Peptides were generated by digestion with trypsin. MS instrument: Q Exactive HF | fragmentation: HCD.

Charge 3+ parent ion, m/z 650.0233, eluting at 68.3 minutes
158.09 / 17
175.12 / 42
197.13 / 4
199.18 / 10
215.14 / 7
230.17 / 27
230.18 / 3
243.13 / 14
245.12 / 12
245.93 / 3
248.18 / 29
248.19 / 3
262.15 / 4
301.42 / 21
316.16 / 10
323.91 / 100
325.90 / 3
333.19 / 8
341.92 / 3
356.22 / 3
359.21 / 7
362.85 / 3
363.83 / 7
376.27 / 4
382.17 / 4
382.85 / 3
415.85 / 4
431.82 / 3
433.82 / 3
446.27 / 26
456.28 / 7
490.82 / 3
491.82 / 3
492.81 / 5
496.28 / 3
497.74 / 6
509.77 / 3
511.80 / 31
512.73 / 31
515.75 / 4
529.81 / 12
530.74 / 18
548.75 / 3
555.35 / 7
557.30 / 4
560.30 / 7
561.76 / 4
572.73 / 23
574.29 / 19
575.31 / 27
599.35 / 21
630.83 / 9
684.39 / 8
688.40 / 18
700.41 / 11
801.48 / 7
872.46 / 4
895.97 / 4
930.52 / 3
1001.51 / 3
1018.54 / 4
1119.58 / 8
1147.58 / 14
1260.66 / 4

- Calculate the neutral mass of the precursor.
  It comes to 1947.048 Da, via (m/z − 1.00728) × 3.

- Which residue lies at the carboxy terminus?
  R, arginine.

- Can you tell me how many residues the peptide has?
  15 residues.

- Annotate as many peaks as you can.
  {"175.12": "y1 +R", "262.15": "y2 +S", "333.19": "y3 +A", "446.27": "y4 +I", "575.31": "y5 +E", "688.40": "y6 +I", "801.48": "y7 +L", "930.52": "y8 +Q(+0.98)", "1018.54": "b7", "509.77": "b7^2", "1147.58": "b8 +Q(+0.98)", "574.29": "b8^2", "1260.66": "b9 +L", "630.83": "b9^2", "158.09": "y1-NH3", "245.12": "y2-NH3", "316.16": "y3-NH3", "557.30": "y5-H2O", "456.28": "b2-NH3", "555.35": "b3-NH3", "684.39": "b4-NH3", "872.46": "b6-NH3", "1001.51": "b7-NH3", "1119.58": "a8", "356.22": "int. Q(+0.98)LI", "230.17": "tag ion"}

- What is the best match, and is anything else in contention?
  (+229.16)-SRVESTEQ(+0.98)LIEIASR (firm)

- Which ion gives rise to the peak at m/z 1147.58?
  mz=1147.58; ion=b8; description=the first 8 residues (SRVESTEQ), charge 1+

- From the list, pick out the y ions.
  y1, y2, y3, y4, y5, y6, y7 and y8.

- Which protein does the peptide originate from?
  Laminin subunit gamma-1 (Lamc1, P02468), residues 1134 to 1148.

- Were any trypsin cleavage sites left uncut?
  Missed sites: 1, after R2.